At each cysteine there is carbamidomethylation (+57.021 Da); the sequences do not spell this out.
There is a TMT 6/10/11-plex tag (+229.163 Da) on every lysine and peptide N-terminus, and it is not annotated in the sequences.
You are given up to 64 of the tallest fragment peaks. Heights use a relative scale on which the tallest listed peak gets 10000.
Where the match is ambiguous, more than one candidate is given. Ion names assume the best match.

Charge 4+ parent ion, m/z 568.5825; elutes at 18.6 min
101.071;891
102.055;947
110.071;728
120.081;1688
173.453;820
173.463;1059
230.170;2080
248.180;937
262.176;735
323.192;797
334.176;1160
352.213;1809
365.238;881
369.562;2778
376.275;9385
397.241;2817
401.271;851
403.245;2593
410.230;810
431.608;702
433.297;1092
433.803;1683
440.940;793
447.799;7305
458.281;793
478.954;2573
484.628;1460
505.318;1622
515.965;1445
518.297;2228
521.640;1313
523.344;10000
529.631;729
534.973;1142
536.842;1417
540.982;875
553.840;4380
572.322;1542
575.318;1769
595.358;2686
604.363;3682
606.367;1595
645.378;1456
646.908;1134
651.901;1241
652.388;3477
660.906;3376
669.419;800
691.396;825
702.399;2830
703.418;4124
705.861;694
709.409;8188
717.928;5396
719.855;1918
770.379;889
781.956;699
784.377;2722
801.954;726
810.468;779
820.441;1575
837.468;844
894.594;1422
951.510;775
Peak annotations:
- 376.275: y1 +K
- 523.344: y2 +F
- 262.176: y2++
- 652.388: y3 +E
- 709.409: y4 +G
- 837.468: y5 +Q
- 951.510: y6 +N
- 894.594: b4
- 447.799: b4++
- 553.840: b6++ +PD
- 369.562: b6+++
- 604.363: b7++ +T
- 403.245: b7+++
- 660.906: b8++ +L
- 440.940: b8+++
- 717.928: b9++ +N
- 478.954: b9+++
- 781.956: b10++ +Q
- 521.640: b10+++
- 810.468: b11++ +G
- 691.396: y4-H2O
- 820.441: y5-NH3
- 410.230: y5-H2O++
- 595.358: b7-H2O++
- 651.901: b8-H2O++
- 801.954: b11-NH3++
- 101.071: imm(Q)
- 102.055: imm(E)
- 110.071: imm(H)
- 120.081: imm(F)
- 230.170: tag ion
Best hit: KLGHPDTLNQGEFK (prob. 99%)
Mods: only the fixed ones
Calculated mass: 2270.2992 Da
Precursor mass error: +0.8 ppm
Matched intensity: 64%
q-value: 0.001
Protein: Protein S100-A9 (S100A9, P06702)
Residues: 25-38
Taxon: Homo sapiens
Measured neutral mass: 2270.301 Da
Peptide ends: one end was not made by the enzyme
Order taken from the database: K1-H4, P5-D6

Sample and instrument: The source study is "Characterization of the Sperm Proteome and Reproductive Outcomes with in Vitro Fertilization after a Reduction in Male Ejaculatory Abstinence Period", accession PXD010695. The sample is from Homo sapiens. Sample details: material: sperm from semen; clinical group: normal. Protein digestion was performed with trypsin. Acquisition details: instrument Orbitrap Fusion, fragmentation HCD.